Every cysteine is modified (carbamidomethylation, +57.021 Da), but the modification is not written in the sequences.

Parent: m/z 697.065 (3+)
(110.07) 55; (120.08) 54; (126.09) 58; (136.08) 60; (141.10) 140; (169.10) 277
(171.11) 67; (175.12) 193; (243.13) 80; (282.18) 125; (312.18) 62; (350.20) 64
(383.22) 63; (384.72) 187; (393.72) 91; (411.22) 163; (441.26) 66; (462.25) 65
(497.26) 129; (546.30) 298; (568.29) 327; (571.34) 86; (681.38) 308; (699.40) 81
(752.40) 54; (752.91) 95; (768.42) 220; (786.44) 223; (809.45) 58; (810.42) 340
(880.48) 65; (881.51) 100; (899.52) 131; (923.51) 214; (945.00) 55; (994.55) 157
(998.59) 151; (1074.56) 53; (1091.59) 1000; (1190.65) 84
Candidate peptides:
  [Acetyl]-KISSIQSIVPALEIANAHR: 90%
Formula: C92H157N27O28
Theoretical neutral mass: 2088.1691 Da
Share of listed intensity explained: 89%
Cleavages seen: 14 of 18
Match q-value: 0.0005
Source protein: 60 kDa heat shock protein, mitochondrial (HSPD1, P10809)
Protein positions: 250-268
Species: Homo sapiens
Neutral mass: 2088.173 Da
Annotated peaks: y10 = 1091.59, y7 = 810.42, y5 = 568.29, y6 = 681.38, y10²⁺ = 546.30, PA internal = 169.10, b7 = 786.44, b7-H2O = 768.42, y8 = 923.51, y1 = 175.12, b7-H2O²⁺ = 384.72, PALE internal = 411.22, y9 = 994.55, b9 = 998.59, PA-CO internal = 141.10, b8 = 899.52, y4 = 497.26, PAL internal = 282.18, b8-H2O = 881.51, b7²⁺ = 393.72, b5 = 571.34, b6 = 699.40, LE internal = 243.13, b1 = 171.11, b8-H2O²⁺ = 441.26, y8²⁺ = 462.25, b6²⁺ = 350.20, y2 = 312.18, Imm-H = 110.07, y10-NH3 = 1074.56

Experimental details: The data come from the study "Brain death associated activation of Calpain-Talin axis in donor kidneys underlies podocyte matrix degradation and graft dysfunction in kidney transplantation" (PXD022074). Biological source: Homo sapiens. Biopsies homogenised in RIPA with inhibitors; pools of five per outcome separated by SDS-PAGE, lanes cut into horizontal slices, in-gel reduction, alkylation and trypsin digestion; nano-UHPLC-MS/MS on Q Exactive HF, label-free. The sample: run type: fraction series; material: kidney cortex biopsy, pooled; fraction: gel slice 12. Proteins were digested with trypsin. Acquisition was done on Q Exactive HF.